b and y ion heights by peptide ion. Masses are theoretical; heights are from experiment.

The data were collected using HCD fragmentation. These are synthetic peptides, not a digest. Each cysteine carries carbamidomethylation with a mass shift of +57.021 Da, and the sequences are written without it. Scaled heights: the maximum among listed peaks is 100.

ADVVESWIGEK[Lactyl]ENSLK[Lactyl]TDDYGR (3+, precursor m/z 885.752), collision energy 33
  175.119 [30] "y1+"
  187.071 [6] "b2+"
  232.140 [5] "y2+"
  286.140 [13] "b3+"
  395.204 [41] "y3+"
  510.231 [5] "y4+"
  601.283 [3] "b6+"
  625.258 [5] "y5+"
  726.305 [11] "y6+"
  926.421 [12] "y7+"
  1039.505 [100] "y8+"
  1073.513 [12] "b18++"
  1185.558 [7] "y19++"
  1235.093 [16] "y20++"
  1240.580 [6] "y10+"
  1369.623 [4] "y11+"

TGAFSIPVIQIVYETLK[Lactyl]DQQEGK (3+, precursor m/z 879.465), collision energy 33
  147.113 [100] "y1+"
  159.076 [46] "b2+"
  204.134 [42] "y2+"
  230.114 [63] "b3+"
  461.235 [31] "y4+"
  464.214 [19] "b5+"
  577.298 [37] "b6+"
  704.321 [59] "y6+"
  904.437 [62] "y7+"
  1017.521 [26] "y8+"
  1118.569 [43] "y9+"
  1247.611 [42] "y10+"
  1410.675 [49] "y11+"

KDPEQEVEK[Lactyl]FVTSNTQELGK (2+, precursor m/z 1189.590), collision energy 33
  147.113 [30] "y1+"
  204.134 [73] "y2+"
  244.129 [41] "b2+"
  317.218 [78] "y3+"
  446.261 [67] "y4+"
  470.225 [24] "b4+"
  574.320 [19] "y5+"
  598.283 [20] "b5+"
  675.367 [35] "y6+"
  727.326 [32] "b6+"
  789.410 [28] "y7+"
  826.394 [29] "b7+"
  876.442 [70] "y8+"
  955.437 [30] "b8+"
  977.490 [100] "y9+"
  1076.558 [60] "y10+"
  1116.537 [12] "b19++"
  1155.553 [39] "b9+"
  1223.627 [65] "y11+"
  1302.621 [23] "b10+"
  1401.690 [28] "b11+"
  1423.743 [25] "y12+"
  1552.785 [28] "y13+"
  1651.854 [16] "y14+"

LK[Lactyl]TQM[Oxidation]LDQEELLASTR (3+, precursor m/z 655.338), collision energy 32
  175.119 [63] "y1+"
  314.207 [19] "b2+"
  345.678 [37] "b5++"
  363.199 [67] "y3+"
  395.227 [12] "y7++"
  415.255 [6] "b3+"
  434.236 [100] "y4+"
  459.734 [15] "b7++"
  523.763 [3] "b8++"
  543.314 [23] "b4+"
  547.320 [84] "y5+"
  588.284 [91] "b9++"
  660.404 [32] "y6+"
  690.349 [21] "b5+"
  711.351 [30] "y12++"
  789.446 [51] "y7+"
  803.433 [37] "b6+"
  825.904 [8] "y14++"
  895.448 [8] "b15++"
  918.489 [64] "y8+"
  925.962 [4] "y15++"
  1046.548 [20] "y9+"
  1417.688 [8] "b11+"

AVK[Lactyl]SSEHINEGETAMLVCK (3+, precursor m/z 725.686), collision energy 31
  147.113 [30] "y1+"
  171.113 [100] "b2+"
  273.150 [1] "b5++"
  325.672 [1] "y5++"
  371.229 [62] "b3+"
  406.212 [1] "y3+"
  458.261 [7] "b4+"
  462.743 [1] "b8++"
  504.746 [4] "y9++"
  519.764 [3] "b9++"
  545.293 [1] "b5+"
  569.268 [1] "y10++"
  612.796 [5] "b11++"
  674.336 [6] "b6+"
  677.318 [4] "b12++"
  682.831 [1] "y12++"
  727.842 [6] "b13++"
  763.360 [1] "b14++"
  811.394 [18] "b7+"
  815.882 [1] "y14++"
  822.421 [1] "y7+"
  902.914 [2] "y16++"
  924.479 [5] "b8+"
  1002.972 [3] "y17++"
  1008.485 [10] "y9+"
  1014.972 [2] "b18++"
  1038.521 [6] "b9+"
  1137.528 [1] "y10+"
  1167.564 [7] "b10+"
  1224.585 [4] "b11+"
  1353.628 [5] "b12+"
  1525.713 [3] "b14+"
  1630.756 [1] "y14+"
  1656.753 [1] "b15+"

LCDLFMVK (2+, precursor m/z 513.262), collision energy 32
  147.113 [74] "y1+"
  246.181 [34] "y2+"
  274.122 [37] "b2+"
  319.191 [4] "y5++"
  377.222 [37] "y3+"
  389.149 [23] "b3+"
  456.720 [25] "y7++"
  502.233 [3] "b4+"
  524.290 [20] "y4+"
  637.374 [20] "y5+"
  649.301 [7] "b5+"
  752.401 [79] "y6+"
  780.342 [14] "b6+"
  912.432 [100] "y7+"

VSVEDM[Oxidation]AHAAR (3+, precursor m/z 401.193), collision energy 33
  175.119 [80] "y1+"
  187.108 [78] "b2+"
  227.630 [44] "y4++"
  246.156 [39] "y2+"
  263.148 [14] "y5++"
  317.193 [90] "y3+"
  336.666 [32] "y6++"
  394.179 [25] "y7++"
  454.252 [100] "y4+"
  458.701 [36] "y8++"
  525.289 [92] "y5+"
  672.325 [23] "y6+"
  787.352 [29] "y7+"
  916.394 [30] "y8+"

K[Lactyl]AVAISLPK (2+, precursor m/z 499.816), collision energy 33
  147.113 [31] "y1+"
  244.166 [100] "y2+"
  272.160 [28] "b2+"
  357.250 [7] "y3+"
  371.229 [28] "b3+"
  442.266 [9] "b4+"
  444.282 [14] "y4+"
  555.350 [3] "b5+"
  557.366 [7] "y5+"
  628.403 [19] "y6+"
  642.382 [2] "b6+"
  727.471 [29] "y7+"
  798.508 [18] "y8+"

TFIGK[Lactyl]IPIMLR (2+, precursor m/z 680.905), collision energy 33
  175.119 [15] "y1+"
  249.123 [60] "b2+"
  288.203 [4] "y2+"
  362.207 [5] "b3+"
  419.243 [4] "y3+"
  532.328 [2] "y4+"
  619.345 [6] "b5+"
  629.380 [100] "y5+"
  630.381 [38] "y10++"
  742.464 [33] "y6+"
  942.566 [15] "b8+"
  942.581 [15] "y7+"
  999.602 [96] "y8+"
  1112.686 [40] "y9+"

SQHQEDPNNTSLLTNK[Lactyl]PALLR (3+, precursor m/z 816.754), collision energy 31
  175.119 [100] "y1+"
  216.098 [22] "b2+"
  285.192 [3] "y5++"
  288.203 [37] "y2+"
  353.157 [17] "b3+"
  385.250 [8] "y6++"
  401.287 [4] "y3+"
  442.272 [8] "y7++"
  468.694 [1] "b8++"
  472.324 [8] "y4+"
  481.215 [26] "b4+"
  525.715 [2] "b9++"
  549.338 [5] "y9++"
  569.377 [95] "y5+"
  610.258 [19] "b5+"
  619.755 [5] "b11++"
  725.285 [28] "b6+"
  732.839 [16] "b13++"
  769.493 [20] "y6+"
  822.338 [3] "b7+"
  883.536 [33] "y7+"
  936.381 [10] "b8+"
  984.584 [86] "y8+"
  1024.488 [1] "b18++"
  1048.553 [1] "y18++"
  1050.424 [8] "b9+"
  1097.668 [34] "y9+"
  1210.752 [7] "y10+"
  1238.503 [1] "b11+"
  1297.784 [8] "y11+"
  1351.587 [1] "b12+"
  1398.832 [1] "y12+"
  1464.671 [1] "b13+"